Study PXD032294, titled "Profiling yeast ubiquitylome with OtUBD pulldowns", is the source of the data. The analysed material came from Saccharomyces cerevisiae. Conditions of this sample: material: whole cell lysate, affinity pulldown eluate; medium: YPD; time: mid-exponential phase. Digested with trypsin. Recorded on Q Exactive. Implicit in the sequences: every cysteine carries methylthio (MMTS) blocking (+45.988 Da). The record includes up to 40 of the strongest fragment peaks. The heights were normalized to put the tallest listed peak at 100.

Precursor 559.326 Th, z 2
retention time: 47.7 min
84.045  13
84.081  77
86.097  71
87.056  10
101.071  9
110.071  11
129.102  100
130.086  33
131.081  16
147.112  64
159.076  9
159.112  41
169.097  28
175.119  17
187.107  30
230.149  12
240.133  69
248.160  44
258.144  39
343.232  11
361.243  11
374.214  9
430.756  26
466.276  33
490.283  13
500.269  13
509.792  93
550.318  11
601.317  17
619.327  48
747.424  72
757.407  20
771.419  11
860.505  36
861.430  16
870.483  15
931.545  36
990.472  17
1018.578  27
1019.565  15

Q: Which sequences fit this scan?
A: VSALKEEITK 0.99

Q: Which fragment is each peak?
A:
mz,ion
84.045,E-H2O immonium
84.081,K-NH3 immonium
86.097,L/I immonium
129.102,y1-H2O
130.086,y1-NH3
131.081,internal-SA-CO
147.112,y1
159.076,internal-SA
159.112,a2
169.097,b2-H2O
187.107,b2
230.149,a3
240.133,b3-H2O
248.160,y2
258.144,b3
343.232,y3-H2O
361.243,y3
374.214,y6++
430.756,y7++
466.276,y8++
490.283,y4
500.269,internal-LKEE
509.792,y9++
550.318,prec-H2O++
601.317,y5-H2O
619.327,y5
747.424,y6
757.407,b7
860.505,y7
870.483,b8
931.545,y8
1018.578,y9

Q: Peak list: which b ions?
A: b2, b3, b7 and b8.

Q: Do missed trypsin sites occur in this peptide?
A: The peptide has 1, after K5.

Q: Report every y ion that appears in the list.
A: y1, y2, y3, y4, y5, y6, y7, y8 and y9.

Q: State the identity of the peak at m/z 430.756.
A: m/z 430.756 represents y7++, namely the last 7 residues (LKEEITK), charge 2+.